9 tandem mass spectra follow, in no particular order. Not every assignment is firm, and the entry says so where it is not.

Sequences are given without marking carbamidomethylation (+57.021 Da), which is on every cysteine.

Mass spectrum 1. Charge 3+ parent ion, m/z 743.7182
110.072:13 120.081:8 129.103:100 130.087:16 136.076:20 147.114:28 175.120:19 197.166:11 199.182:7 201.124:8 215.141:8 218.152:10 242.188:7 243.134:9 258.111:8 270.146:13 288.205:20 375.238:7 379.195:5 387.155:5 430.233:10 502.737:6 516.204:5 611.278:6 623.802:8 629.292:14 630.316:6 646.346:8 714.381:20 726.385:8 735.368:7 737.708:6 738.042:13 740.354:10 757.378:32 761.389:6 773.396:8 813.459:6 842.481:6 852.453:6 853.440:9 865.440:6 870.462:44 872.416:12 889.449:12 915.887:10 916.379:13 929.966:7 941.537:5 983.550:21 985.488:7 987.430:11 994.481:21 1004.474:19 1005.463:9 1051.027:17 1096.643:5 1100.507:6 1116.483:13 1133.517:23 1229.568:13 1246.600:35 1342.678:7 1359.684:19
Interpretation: KM[+15.9949]EEAVGKVEELIESEAPPK
P(correct): 90%
Marked peaks:
- 147.11: y1 +K
- 757.38: y7
- 379.20: y7(2+)
- 870.46: y8 +I
- 983.55: y9 +L
- 1051.03: y19(2+)
- 889.45: b8
- 1246.60: b11 +VEE
- 623.80: b11(2+)
- 1359.68: b12 +L
- 129.10: y1-H2O
- 130.09: y1-NH3
- 740.35: y7-NH3
- 852.45: y8-H2O
- 853.44: y8-NH3
- 726.39: y13-NH3(2+)
- 872.42: b8-NH3
- 1229.57: b11-NH3
- 1342.68: b12-NH3
- 737.71: precursor-H2O(3+)
- 738.04: precursor-NH3(3+)

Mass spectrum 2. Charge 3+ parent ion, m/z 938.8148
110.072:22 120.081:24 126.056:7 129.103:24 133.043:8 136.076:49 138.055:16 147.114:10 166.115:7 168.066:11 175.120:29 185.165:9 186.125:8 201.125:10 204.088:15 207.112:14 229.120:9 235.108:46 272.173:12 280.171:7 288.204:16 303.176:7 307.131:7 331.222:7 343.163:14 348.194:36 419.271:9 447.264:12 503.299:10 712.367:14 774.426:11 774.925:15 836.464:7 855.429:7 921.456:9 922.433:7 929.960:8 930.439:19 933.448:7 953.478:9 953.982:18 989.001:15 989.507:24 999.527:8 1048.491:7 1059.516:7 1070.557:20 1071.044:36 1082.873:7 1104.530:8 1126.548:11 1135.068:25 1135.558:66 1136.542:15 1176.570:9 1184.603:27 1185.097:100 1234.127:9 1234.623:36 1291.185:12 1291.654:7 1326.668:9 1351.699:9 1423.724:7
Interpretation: YALVVEYANEDARQEVGVAVHTPQR
P(correct): 90%
Marked peaks:
- 175.12: y1 +R
- 303.18: y2 +Q
- 774.43: y14(2+)
- 953.48: y17(2+) +NED
- 989.00: y18(2+) +A
- 1135.07: y20(2+) +EY
- 1184.60: y21(2+) +V
- 1234.13: y22(2+) +V
- 235.11: b2 +YA
- 348.19: b3 +L
- 447.26: b4 +V
- 1126.55: y20-NH3(2+)
- 207.11: a2
- 110.07: Imm-H
- 136.08: Imm-Y
- 774.93: y14(2+) isotope
- 953.98: y17(2+) isotope
- 989.51: y18(2+) isotope

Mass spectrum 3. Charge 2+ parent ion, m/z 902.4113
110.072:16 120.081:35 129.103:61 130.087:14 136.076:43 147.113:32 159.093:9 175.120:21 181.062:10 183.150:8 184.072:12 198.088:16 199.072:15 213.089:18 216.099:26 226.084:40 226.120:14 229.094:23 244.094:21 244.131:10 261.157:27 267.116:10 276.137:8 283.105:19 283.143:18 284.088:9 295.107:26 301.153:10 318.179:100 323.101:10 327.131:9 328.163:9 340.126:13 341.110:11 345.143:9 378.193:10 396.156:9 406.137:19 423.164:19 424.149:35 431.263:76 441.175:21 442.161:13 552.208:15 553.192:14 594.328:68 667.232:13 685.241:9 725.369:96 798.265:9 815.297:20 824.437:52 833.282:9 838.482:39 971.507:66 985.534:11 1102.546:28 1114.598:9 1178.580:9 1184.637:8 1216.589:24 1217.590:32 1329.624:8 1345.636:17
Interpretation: ENGGTENMFVMYLGNK
P(correct): 99%
Marked peaks:
- 147.11: y1 +K
- 261.16: y2 +N
- 318.18: y3 +G
- 431.26: y4 +L
- 594.33: y5 +Y
- 725.37: y6 +M
- 824.44: y7 +V
- 971.51: y8 +F
- 1102.55: y9 +M
- 1216.59: y10 +N
- 1345.64: y11 +E
- 244.09: b2 +EN
- 129.10: y1-H2O
- 130.09: y1-NH3
- 244.13: y2-NH3
- 301.15: y3-NH3
- 226.08: b2-H2O
- 283.11: b3-H2O
- 284.09: b3-NH3
- 340.13: b4-H2O
- 341.11: b4-NH3
- 441.18: b5-H2O
- 442.16: b5-NH3
- 685.24: b7-NH3
- 815.30: b8-H2O
- 216.10: a2
- 229.09: int NGG
- 327.13: int TEN-H2O
- 345.14: int TEN
- 120.08: Imm-F
- 136.08: Imm-Y
- 1217.59: y10 isotope

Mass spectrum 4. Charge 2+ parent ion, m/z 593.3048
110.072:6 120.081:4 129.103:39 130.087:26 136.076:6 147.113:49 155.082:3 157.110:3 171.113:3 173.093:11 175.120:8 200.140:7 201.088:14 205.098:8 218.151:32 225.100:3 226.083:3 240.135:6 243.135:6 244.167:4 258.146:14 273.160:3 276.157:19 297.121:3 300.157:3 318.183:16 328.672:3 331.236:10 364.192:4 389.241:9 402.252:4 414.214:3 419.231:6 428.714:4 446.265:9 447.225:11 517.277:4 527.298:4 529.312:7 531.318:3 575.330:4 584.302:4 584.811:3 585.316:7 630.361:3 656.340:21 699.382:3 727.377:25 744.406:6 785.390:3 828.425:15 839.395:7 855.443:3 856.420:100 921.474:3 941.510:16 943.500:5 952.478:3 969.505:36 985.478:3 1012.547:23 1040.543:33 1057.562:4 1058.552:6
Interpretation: QNAQNLDLNR
P(correct): 90%
Marked peaks:
- 175.12: y1 +R
- 402.25: y3 +LN
- 517.28: y4 +D
- 630.36: y5 +L
- 744.41: y6 +N
- 943.50: y8 +AQ
- 157.11: y1-H2O
- 727.38: y6-NH3
- 364.19: y6-NH3(2+)
- 855.44: y7-NH3
- 225.10: b2-H2O
- 226.08: b2-NH3
- 297.12: b3-NH3
- 584.30: precursor-H2O(2+)

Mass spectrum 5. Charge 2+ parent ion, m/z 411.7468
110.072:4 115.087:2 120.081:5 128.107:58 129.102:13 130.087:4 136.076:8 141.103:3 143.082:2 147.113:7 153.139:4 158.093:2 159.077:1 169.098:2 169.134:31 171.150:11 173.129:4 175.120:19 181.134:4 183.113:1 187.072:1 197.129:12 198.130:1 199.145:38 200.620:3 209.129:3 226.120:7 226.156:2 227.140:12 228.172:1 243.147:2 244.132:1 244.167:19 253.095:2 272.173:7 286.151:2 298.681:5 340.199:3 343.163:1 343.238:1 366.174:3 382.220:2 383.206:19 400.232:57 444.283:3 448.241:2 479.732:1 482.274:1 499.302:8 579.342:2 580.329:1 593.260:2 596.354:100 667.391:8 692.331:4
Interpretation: RVEPPPK
P(correct): 40%
Not ruled out: REPPPVK - 20%
The fragments do not clearly separate these candidates.
Marked peaks (first sequence):
- 147.11: y1 +K
- 244.17: y2 +P
- 482.27: b4
- 129.10: y1-H2O
- 130.09: y1-NH3
- 226.16: y2-H2O
- 227.14: y2-NH3

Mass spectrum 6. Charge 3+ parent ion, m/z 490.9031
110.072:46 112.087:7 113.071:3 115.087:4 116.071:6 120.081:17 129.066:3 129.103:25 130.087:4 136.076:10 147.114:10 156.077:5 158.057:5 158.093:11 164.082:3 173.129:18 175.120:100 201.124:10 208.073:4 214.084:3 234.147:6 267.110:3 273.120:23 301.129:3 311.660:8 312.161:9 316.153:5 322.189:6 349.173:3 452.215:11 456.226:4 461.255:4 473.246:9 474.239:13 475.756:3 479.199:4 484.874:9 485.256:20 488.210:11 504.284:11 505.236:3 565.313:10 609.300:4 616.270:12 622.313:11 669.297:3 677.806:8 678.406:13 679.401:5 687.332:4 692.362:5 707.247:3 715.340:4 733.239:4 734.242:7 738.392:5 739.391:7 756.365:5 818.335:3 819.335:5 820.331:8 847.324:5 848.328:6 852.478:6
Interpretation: not identified

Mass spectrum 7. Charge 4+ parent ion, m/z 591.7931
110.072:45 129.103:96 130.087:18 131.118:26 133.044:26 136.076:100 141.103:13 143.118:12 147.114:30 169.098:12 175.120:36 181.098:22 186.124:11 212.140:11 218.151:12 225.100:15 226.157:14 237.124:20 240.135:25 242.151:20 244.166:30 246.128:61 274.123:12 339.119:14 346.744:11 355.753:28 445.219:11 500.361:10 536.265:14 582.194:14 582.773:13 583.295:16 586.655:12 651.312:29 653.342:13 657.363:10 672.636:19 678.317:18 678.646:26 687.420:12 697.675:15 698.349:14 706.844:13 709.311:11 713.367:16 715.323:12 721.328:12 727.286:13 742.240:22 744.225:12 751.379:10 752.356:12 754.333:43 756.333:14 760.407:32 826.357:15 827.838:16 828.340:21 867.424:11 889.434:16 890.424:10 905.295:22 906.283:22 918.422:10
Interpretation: CLSHDGGVLSHESCDPLKKPK
P(correct): 90%
Marked peaks:
- 147.11: y1 +K
- 244.17: y2 +P
- 500.36: y4 +KK
- 355.75: y6(2+) +PL
- 713.37: y12(2+)
- 274.12: b2 +CL
- 727.29: b7
- 826.36: b8 +V
- 827.84: b15(2+)
- 129.10: y1-H2O
- 130.09: y1-NH3
- 226.16: y2-H2O
- 133.04: a1
- 246.13: a2
- 110.07: Imm-H
- 828.34: b15(2+) isotope

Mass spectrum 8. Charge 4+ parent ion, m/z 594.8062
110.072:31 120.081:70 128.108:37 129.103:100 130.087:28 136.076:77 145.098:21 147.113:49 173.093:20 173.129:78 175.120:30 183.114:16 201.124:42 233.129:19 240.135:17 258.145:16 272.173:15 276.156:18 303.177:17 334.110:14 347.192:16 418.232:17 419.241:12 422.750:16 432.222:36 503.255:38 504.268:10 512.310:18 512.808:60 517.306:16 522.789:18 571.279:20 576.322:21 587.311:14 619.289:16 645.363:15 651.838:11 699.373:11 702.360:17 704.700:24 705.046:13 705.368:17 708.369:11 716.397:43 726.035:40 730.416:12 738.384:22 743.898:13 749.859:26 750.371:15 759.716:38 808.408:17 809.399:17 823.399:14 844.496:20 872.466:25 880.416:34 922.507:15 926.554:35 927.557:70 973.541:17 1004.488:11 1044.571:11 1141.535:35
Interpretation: VTADM[+15.9949]VKEALEEAEKAQVAAEK
P(correct): 99%
Marked peaks:
- 147.11: y1 +K
- 276.16: y2 +E
- 347.19: y3 +A
- 418.23: y4 +A
- 517.31: y5 +V
- 645.36: y6 +Q
- 716.40: y7 +A
- 844.50: y8 +K
- 422.75: y8(2+)
- 973.54: y9 +E
- 1044.57: y10 +A
- 522.79: y10(2+)
- 587.31: y11(2+) +E
- 651.84: y12(2+) +E
- 708.37: y13(2+) +L
- 743.90: y14(2+) +A
- 808.41: y15(2+) +E
- 872.47: y16(2+) +K
- 702.36: y19(3+) +DM[+15.9949]V
- 726.04: y20(3+) +A
- 759.72: y21(3+) +T
- 201.12: b2 +VT
- 129.10: y1-H2O
- 130.09: y1-NH3
- 258.15: y2-H2O
- 699.37: y7-NH3
- 183.11: b2-H2O
- 173.13: a2
- 334.11: int ADM[+15.9949]

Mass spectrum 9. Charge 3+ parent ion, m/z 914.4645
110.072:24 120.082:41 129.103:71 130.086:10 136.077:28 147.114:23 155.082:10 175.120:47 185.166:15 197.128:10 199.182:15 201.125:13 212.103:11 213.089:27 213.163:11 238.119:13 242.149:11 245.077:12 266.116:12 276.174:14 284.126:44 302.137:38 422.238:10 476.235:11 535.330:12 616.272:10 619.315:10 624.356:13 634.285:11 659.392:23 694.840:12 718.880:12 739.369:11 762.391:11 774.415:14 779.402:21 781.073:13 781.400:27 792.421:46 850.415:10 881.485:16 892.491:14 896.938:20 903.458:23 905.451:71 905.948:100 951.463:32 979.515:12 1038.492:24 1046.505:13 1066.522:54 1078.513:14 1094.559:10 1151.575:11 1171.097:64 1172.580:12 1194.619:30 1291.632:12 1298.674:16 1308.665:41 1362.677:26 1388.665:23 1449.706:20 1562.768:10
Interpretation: ETAVPGPLGIEDISPNLSPDDKSFSR
P(correct): 90%
Marked peaks:
- 175.12: y1 +R
- 624.36: y5
- 739.37: y6 +D
- 951.46: y8 +PD
- 476.24: y8(2+)
- 1038.49: y9 +S
- 1151.58: y10 +L
- 1362.68: y12 +PN
- 1449.71: y13 +S
- 1171.10: y22(2+)
- 302.14: b3 +ETA
- 213.09: b2-H2O
- 284.13: b3-H2O
- 535.33: int PGPLGI
- 120.08: Imm-F

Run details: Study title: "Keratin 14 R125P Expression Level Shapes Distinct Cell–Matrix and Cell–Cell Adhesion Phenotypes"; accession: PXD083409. Source organism: Homo sapiens. The peptides result from digestion with trypsin. Tandem mass spectra were obtained on Q Exactive HF.